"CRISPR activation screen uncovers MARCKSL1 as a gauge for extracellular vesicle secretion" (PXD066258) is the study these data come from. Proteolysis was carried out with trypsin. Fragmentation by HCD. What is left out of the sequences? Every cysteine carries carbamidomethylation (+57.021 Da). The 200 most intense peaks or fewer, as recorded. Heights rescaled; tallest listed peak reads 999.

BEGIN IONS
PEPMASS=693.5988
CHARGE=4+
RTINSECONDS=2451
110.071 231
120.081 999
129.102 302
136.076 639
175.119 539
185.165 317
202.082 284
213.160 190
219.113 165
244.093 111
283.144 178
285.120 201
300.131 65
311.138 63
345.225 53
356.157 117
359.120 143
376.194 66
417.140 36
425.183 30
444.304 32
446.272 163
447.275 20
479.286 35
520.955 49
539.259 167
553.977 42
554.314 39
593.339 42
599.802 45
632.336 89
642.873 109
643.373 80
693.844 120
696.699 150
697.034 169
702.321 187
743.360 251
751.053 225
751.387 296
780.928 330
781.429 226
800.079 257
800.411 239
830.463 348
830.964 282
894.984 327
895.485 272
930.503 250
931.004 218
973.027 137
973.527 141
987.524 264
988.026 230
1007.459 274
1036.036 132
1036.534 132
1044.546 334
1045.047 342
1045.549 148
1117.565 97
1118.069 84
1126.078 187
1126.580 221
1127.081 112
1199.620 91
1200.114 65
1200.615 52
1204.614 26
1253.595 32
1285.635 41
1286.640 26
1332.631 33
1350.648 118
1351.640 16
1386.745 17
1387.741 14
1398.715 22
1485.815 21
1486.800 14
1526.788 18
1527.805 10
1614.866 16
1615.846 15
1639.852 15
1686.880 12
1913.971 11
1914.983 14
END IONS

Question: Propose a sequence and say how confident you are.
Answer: NSTAFYNNAEVFEVVERVEELRR, confident

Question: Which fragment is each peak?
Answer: 120.081 -> imm. F | 136.076 -> imm. Y | 175.119 -> y1 | 202.082 -> b2 | 219.113 -> AF internal | 283.144 -> FY-CO internal | 285.120 -> b3-H2O | 300.131 -> NNA internal | 311.138 -> FY internal | 356.157 -> b4-H2O | 425.183 -> FYN internal | 444.304 -> y3 | 479.286 -> y7²⁺ | 520.955 -> y12³⁺ | 553.977 -> y13³⁺ | 554.314 -> y13³⁺+i | 593.339 -> y9²⁺ | 642.873 -> y10²⁺ | 643.373 -> y10²⁺+i | 696.699 -> y17³⁺ | 697.034 -> y17³⁺+i | 751.053 -> y18³⁺ | 751.387 -> y18³⁺+i | 780.928 -> y12²⁺ | 781.429 -> y12²⁺+i | 800.079 -> y19³⁺ | 800.411 -> y19³⁺+i | 830.463 -> y13²⁺ | 830.964 -> y13²⁺+i | 894.984 -> y14²⁺ | 895.485 -> y14²⁺+i | 930.503 -> y15²⁺ | 931.004 -> y15²⁺+i | 987.524 -> y16²⁺ | 988.026 -> y16²⁺+i | 1036.036 -> y17-NH3²⁺ | 1036.534 -> y17-NH3²⁺+i | 1044.546 -> y17²⁺ | 1045.047 -> y17²⁺+i | 1045.549 -> y17²⁺+2i | 1117.565 -> y18-NH3²⁺ | 1118.069 -> y18-NH3²⁺+i | 1126.078 -> y18²⁺ | 1126.580 -> y18²⁺+i | 1127.081 -> y18²⁺+2i | 1199.620 -> y19²⁺ | 1200.114 -> y19²⁺+i | 1200.615 -> y19²⁺+2i

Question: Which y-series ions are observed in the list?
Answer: y1, y3, y7, y9, y10, y12, y13, y14, y15, y16, y17, y18 and y19.

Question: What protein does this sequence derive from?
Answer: Probable helicase with zinc finger domain (HELZ, P42694), residues 914 to 936.